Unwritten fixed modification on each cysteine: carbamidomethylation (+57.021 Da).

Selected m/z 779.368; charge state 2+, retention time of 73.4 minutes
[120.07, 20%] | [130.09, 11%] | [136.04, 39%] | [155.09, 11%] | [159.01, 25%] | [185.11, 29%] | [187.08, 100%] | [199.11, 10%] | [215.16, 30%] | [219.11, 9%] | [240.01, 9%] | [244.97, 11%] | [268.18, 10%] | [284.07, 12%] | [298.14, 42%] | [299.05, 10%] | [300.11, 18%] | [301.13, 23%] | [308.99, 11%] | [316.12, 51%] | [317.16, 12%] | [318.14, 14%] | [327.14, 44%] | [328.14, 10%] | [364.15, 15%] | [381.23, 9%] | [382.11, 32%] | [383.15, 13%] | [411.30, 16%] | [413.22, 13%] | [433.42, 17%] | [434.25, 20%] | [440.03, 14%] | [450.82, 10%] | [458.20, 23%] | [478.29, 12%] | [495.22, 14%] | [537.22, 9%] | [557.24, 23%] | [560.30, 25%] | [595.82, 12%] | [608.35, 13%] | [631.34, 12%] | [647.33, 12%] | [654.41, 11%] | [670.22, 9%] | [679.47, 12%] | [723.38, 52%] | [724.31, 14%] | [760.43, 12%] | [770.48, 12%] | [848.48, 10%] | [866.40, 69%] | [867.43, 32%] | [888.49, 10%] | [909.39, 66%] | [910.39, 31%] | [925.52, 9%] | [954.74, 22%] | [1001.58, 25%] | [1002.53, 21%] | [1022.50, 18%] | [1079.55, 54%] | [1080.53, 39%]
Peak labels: {"120.07": "imm F", "136.04": "imm Y", "185.11": "y1", "187.08": "b2", "298.14": "b3-H2O", "300.11": "y2", "316.12": "b3", "413.22": "y3", "560.30": "y4", "631.34": "b6-H2O", "723.38": "y5", "724.31": "y5 iso1", "770.48": "precursor-H2O^2", "909.39": "y6", "910.39": "y6 iso1", "1022.50": "y7", "1079.55": "y8", "1080.53": "y8 iso1"}
Assignment: ADEYGLWYFLDR[+10.0083]
Confidence in the match: confident, 99%
Modified residues: a heavy SILAC label on R12; Formula: C68[13C]6H98N12[15N]4O21; Cleavages seen: 10 of 11; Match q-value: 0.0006; Organism: Saccharomyces cerevisiae

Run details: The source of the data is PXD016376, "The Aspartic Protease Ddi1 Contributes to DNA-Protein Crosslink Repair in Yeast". Species of origin: Saccharomyces cerevisiae. Conditions of this sample: material: chromatin fraction. The protease used was trypsin. Instrument = Orbitrap Fusion; fragmentation = HCD. Low-resolution MS/MS; allow 0.5 m/z on fragment masses.